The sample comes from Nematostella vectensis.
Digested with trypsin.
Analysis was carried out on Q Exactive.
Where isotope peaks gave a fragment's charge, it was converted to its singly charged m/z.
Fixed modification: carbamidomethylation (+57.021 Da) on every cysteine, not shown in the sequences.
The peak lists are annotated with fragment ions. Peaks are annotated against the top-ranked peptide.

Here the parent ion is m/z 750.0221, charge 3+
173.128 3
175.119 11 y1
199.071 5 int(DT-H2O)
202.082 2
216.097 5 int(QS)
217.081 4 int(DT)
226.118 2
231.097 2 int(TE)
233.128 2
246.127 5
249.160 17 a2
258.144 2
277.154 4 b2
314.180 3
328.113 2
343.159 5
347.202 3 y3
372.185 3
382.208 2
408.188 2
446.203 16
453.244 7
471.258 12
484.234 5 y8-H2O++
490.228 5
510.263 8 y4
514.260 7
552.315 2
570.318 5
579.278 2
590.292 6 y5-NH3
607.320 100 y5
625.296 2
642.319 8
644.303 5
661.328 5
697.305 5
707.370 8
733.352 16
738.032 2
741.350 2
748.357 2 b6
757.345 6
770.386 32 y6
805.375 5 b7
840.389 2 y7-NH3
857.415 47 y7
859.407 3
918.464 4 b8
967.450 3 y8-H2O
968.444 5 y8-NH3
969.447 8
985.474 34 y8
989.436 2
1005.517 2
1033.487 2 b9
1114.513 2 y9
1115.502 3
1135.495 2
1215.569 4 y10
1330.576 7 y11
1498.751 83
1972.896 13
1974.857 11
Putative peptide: YIKNNDGIDTEQSYPYTAR
Chance of being right: 0.99
Mods: none | Chemical formula: C98H146N26O35 | Theoretical neutral mass: 2247.0444 Da | Source protein: Cathepsin L (NEMVEDRAFT_v1g180651, A7RPY5) | Location: 184-202 | Neutral mass: 2247.044 Da